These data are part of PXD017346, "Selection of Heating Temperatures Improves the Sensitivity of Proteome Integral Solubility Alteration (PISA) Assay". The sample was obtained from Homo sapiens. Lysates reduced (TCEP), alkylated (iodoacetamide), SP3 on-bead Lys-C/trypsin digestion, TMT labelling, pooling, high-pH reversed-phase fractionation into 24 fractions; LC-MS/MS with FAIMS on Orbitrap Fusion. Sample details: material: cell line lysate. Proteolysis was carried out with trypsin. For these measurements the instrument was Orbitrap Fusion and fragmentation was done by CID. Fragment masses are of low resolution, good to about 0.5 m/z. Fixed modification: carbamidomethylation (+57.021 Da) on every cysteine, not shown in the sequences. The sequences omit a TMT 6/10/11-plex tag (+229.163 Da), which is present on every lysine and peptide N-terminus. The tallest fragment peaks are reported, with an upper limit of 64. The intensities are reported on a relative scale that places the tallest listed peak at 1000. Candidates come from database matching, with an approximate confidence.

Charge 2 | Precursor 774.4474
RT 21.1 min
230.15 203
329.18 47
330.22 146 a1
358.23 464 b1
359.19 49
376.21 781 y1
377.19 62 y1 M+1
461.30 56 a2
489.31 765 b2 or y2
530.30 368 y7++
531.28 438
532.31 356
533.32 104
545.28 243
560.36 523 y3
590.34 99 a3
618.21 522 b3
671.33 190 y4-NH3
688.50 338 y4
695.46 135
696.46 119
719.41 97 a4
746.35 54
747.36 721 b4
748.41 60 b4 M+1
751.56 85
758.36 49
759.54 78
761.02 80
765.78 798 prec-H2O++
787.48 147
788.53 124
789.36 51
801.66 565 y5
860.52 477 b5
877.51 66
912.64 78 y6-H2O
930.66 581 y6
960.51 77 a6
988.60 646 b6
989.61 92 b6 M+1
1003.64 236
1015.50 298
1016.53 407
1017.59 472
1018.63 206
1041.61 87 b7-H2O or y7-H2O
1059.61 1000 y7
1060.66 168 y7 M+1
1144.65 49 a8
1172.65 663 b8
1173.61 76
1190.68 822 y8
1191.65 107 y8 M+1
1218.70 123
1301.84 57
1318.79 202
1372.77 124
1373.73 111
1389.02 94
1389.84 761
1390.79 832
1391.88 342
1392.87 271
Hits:
* QMEELQALK (confidence 0.99)
Elemental formula: C62[13C]8H120N14[15N]2O20S; Theoretical neutral mass: 1546.8795 Da; Precursor mass error: +0.5 ppm; Explained intensity: 62%; Backbone bonds with an ion: 7 of 8; Protein match: Small kinetochore-associated protein (KNSTRN, Q9Y448); Protein's organism: Homo sapiens; Residues whose order the peaks leave open: A7-L8